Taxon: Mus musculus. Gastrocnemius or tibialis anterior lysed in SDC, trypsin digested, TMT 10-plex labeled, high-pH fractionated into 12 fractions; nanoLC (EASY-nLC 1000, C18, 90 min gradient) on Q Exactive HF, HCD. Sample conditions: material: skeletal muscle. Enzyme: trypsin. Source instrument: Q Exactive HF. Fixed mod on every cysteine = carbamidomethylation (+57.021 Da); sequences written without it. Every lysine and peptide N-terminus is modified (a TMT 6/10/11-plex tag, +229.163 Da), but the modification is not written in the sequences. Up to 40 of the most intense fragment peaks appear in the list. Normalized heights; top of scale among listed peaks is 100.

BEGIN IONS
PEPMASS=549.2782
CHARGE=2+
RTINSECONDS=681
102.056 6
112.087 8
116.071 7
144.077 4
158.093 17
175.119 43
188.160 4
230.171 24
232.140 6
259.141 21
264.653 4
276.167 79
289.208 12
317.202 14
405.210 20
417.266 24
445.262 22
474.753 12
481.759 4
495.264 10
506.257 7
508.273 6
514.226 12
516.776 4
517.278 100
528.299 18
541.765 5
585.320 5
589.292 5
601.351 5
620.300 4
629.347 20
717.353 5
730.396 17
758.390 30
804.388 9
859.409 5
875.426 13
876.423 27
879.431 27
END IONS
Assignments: 102.056 = immonium E, 112.087 = immonium R-NH3, 158.093 = y1-NH3, 175.119 = y1, 230.171 = tag ion, 259.141 = y2-NH3, 276.167 = y2, 289.208 = a1, 317.202 = b1, 405.210 = y3, 417.266 = a2, 445.262 = b2, 506.257 = y4, 517.278 = parent-CH4SO(2+), 528.299 = b3-CH4SO, 589.292 = y5-CH4SO, 629.347 = b4-CH4SO, 717.353 = y6-CH4SO, 758.390 = b5-CH4SO
Putative peptide: SQM[Oxidation]TETR
How sure: almost certain
Also possible: none
Precursor error: +3.0 ppm
Share of listed intensity explained: 71%
Bonds covered: 6 of 6
Source protein: Titin (Ttn, A2ASS6)
Protein positions: 34305-34311
Protein's organism: Mus musculus
Neutral mass: 1096.542 Da